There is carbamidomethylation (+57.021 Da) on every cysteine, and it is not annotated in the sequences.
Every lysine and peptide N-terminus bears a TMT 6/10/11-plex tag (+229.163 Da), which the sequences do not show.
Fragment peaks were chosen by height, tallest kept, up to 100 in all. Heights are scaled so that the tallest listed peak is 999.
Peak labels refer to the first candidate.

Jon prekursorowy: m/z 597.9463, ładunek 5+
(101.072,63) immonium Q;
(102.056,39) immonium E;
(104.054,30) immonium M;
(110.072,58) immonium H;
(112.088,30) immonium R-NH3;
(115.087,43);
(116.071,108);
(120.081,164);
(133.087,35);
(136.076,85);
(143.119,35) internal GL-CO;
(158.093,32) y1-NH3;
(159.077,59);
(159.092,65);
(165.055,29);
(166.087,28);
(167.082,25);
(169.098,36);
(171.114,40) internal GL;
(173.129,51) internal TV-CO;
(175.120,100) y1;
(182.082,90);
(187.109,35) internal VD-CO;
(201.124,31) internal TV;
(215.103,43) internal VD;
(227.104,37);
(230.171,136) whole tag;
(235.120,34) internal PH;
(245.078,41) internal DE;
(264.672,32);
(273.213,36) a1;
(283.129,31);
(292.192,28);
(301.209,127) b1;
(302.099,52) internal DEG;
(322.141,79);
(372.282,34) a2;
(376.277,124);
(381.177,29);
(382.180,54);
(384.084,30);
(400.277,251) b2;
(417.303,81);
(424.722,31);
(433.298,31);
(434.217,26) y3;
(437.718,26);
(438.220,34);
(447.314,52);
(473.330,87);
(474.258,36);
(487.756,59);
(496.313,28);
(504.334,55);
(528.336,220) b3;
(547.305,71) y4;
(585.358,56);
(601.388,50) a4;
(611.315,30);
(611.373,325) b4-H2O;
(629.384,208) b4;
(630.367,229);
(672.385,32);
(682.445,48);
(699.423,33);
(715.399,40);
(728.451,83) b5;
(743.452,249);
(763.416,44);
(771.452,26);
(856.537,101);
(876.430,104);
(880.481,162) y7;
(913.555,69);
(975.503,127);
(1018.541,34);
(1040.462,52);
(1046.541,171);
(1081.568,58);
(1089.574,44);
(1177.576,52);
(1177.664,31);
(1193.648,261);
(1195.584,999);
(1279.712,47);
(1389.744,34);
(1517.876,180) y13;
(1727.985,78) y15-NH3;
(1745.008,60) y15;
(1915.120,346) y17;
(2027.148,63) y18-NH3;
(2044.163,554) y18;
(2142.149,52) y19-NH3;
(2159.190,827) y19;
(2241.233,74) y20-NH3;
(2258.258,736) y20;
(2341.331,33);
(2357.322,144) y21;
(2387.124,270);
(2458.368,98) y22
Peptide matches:
1. AVQTVVDEGLARPTLIGRPHVIQMR | 0.99
Modifications: only the fixed ones | Formula: C128[13C]4H226N39[15N]O36S | Calculated monoisotopic mass: 2984.6909 Da | Precursor error: +1.4 ppm | Bond coverage: 14 of 24 | Source protein: Malic enzyme (NADP) (maeB, Q0KCX7) | Position in protein: 473-497 | Measured neutral mass: 2984.695 Da | Order not shown by the fragments: G9-L10, A11-R12, P13-R18, P19-V21, Q23-M24

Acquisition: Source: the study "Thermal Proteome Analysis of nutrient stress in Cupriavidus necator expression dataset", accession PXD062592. Species: Cupriavidus necator H16. Sample details: strain: H16; material: cells. Enzyme: trypsin. Instrument of acquisition: Q Exactive. Charge deconvolution was applied to those fragments whose charge was readable.